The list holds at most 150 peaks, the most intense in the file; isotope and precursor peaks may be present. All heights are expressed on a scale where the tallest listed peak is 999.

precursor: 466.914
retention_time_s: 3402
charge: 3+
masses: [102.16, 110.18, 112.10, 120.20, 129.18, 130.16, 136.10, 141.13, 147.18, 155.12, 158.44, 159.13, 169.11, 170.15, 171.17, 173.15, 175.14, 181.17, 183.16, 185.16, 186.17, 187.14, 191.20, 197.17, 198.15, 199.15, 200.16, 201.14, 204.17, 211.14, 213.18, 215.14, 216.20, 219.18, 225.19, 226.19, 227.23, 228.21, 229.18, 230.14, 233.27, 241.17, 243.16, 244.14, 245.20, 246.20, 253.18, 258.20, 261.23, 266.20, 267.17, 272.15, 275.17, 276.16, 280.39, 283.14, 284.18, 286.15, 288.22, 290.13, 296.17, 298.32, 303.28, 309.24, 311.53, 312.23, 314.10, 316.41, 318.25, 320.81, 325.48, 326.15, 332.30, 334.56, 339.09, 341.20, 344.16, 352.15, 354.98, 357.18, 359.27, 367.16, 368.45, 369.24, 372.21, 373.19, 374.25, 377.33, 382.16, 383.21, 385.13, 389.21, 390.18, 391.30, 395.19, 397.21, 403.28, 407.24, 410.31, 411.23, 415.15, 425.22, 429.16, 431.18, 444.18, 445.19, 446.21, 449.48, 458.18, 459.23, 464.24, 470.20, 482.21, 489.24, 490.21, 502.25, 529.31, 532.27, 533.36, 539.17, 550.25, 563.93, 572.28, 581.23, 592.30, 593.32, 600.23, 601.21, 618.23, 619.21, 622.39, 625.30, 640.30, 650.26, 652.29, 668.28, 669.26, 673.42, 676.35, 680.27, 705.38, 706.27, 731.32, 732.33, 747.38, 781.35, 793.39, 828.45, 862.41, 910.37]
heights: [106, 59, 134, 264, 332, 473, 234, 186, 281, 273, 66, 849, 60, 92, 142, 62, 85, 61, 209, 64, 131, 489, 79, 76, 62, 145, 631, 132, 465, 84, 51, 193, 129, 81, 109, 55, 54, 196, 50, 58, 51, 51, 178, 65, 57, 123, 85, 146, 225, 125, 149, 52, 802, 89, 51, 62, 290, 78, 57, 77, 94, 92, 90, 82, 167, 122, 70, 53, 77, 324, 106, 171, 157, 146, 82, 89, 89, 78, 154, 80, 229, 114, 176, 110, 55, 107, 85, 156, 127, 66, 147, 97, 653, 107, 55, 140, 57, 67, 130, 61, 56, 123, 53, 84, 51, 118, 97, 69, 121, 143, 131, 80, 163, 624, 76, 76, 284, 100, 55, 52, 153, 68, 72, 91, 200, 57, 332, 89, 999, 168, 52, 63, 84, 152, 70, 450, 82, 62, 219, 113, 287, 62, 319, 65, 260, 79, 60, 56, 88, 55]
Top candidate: [Delta:H(2)C(2)]-EKPTWLEVDAGK
Probability correct: 0.90
Next best: -
Modifications: an acetaldehyde adduct on the N-terminus; Calculated monoisotopic mass: 1397.7191 Da; Matched intensity: 32%; Bond coverage: 10 of 11; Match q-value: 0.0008
Peaks accounted for:
147.18  y1
204.17  y2
275.17  y3
390.18  y4
489.24  y5
618.23  y6
731.32  y7
459.23  y8²⁺
622.39  y11²⁺
284.18  b2
482.21  b4
668.28  b5
781.35  b6
910.37  b7
129.18  y1-H2O
372.21  y4-H2O
373.19  y4-NH3
464.24  b4-H2O
159.13  imm. W
490.21  y5 M+1
619.21  y6 M+1
669.26  b5 M+1
732.33  y7 M+1

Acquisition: Biological source: Salmonella phage SPN3US. Sample conditions: material: cells; medium: M9CA medium with glucose. The peptides result from digestion with trypsin. The peptides were measured on Orbitrap Fusion Lumos. MS2 resolution: low (0.5 m/z tolerance).